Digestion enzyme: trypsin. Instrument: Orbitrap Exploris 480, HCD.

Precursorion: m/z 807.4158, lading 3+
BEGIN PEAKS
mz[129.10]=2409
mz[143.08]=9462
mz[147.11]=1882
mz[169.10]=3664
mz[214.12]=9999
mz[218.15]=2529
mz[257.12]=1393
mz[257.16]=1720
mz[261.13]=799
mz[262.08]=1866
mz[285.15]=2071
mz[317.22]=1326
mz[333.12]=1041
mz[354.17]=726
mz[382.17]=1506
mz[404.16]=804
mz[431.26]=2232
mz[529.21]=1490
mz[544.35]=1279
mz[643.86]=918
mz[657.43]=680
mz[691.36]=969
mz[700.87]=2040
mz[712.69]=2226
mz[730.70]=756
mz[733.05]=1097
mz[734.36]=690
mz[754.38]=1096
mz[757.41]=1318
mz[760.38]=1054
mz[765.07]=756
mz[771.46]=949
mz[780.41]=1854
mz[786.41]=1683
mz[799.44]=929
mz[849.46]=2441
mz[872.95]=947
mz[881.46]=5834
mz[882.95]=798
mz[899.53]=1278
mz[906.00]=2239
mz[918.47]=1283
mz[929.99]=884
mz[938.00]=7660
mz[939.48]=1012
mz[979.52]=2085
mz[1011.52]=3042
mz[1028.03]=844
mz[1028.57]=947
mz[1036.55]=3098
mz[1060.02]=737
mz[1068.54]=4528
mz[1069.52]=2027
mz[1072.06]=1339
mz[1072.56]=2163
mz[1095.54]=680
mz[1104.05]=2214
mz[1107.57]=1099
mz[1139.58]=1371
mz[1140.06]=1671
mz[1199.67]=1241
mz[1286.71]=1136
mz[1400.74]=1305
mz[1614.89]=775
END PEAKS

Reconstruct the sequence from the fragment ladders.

The precursor appears at m/z 807.4158 with charge 3+; its neutral mass is 2419.226 Da.

y-ion ladder, read starting at the C-terminus, from H2O plus a proton (19.018):
y1 147.11: +128.09 = K
y2 218.15: +71.04 = A
y3 317.22: +99.07 = V
y4 431.26: +114.04 = N
y5 544.35: +113.09 = L/I
y6 657.43: +113.08 = L/I
y7 771.46: +114.03 = N
y8 899.53: +128.07 = Q
y(n) 1199.67: +300.14 = possibly H + Y, or N + W
y(n) 1286.71: +87.04 = S
y(n) 1400.74: +114.03 = N
Last y ion to MH+: 1019.49 = a gap of unknown composition

Beginning at a proton (1.007), read the b ions from the N-terminus:
b2 143.08: +142.07 = possibly A + A
b3 214.12: +71.04 = A
b4 285.15: +71.03 = A

Given the precursor mass, the b ion at 285.15 and the y ion at 1400.74 break bonds that are 735.35 apart: a gap of unknown composition

Sequence with mass gaps: <gap 142.07>AA<gap 735.35>NS<gap 300.14>QNLLNVAK. Leu and Ile weigh the same, so both are written L.

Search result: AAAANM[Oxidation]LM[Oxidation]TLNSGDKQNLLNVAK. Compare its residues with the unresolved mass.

AA accounts for the 142.07 gap (calc. 142.074).
NM[Oxidation]LM[Oxidation]TL accounts for the 735.35 gap (calc. 735.330).
GDK accounts for the 300.14 gap (calc. 300.143).
The whole peptide comes to 2419.220 Da, against 2419.226 measured.

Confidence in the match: 99%
Ion assignments: 214.12 -> b3, 143.08 -> b2, 938.00 -> y17^2+, 881.46 -> y16^2+, 1068.54 -> y19^2+, 1036.55 -> y19-CH4SO^2+, 1011.52 -> y18^2+, 218.15 -> y2, 849.46 -> y16-CH4SO^2+, 129.10 -> y1-H2O, 906.00 -> y17-CH4SO^2+, 431.26 -> y4, 1104.05 -> y20^2+, 1072.56 -> y20-CH4SO^2+ iso1, 979.52 -> y18-CH4SO^2+, 285.15 -> b4, 700.87 -> y13^2+, 147.11 -> y1, 262.08 -> NM[Oxidation] internal, 257.16 -> a4, 382.17 -> b5-NH3, 529.21 -> b6-NH3, 257.12 -> AAN internal, 1139.58 -> y21^2+, 1072.06 -> y20-CH4SO^2+, 317.22 -> y3, 757.41 -> y14^2+, 1400.74 -> y13, 544.35 -> y5, 899.53 -> y8, 1199.67 -> y11, 1286.71 -> y12, 1107.57 -> y21-CH4SO^2+, 333.12 -> ANM[Oxidation] internal, 771.46 -> y7, 872.95 -> y16-NH3^2+, 799.44 -> y15-NH3^2+, 643.86 -> y12^2+, 404.16 -> AANM[Oxidation] internal, 261.13 -> M[Oxidation]L internal, 1614.89 -> y15, 1060.02 -> y19-NH3^2+, 1095.54 -> y20-NH3^2+, 657.43 -> y6